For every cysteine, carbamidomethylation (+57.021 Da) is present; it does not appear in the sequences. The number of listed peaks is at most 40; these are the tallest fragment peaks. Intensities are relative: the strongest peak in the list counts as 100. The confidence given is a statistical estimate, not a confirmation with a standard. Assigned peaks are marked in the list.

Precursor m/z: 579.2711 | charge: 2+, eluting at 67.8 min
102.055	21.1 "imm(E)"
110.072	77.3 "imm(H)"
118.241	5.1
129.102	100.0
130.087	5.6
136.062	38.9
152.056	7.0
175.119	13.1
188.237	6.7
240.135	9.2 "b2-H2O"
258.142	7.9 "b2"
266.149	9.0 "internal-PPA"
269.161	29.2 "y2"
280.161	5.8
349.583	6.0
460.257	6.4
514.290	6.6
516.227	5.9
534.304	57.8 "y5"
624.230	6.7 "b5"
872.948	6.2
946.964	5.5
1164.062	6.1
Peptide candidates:
1) KES(ph)AQPPAHL	fairly confident
Chemical formula: C47H77N14O18P; Calculated mass: 1156.5278 Da; Precursor error: -0.1 ppm; Bond coverage: 3 of 9; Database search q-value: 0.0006; Protein's organism: Homo sapiens; Precursor neutral mass: 1156.528 Da

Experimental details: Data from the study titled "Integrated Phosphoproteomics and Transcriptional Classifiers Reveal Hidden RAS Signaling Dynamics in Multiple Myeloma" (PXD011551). Source species: Homo sapiens. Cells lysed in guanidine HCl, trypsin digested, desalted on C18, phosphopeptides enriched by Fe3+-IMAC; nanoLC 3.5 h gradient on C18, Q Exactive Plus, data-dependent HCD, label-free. Experimental condition: health: multiple myeloma; strain: MM.1S; extract: phosphopeptide enrichment (Fe3+-IMAC). Peptides were generated by digestion with trypsin. Instrument: Q Exactive Plus (fragmentation by HCD).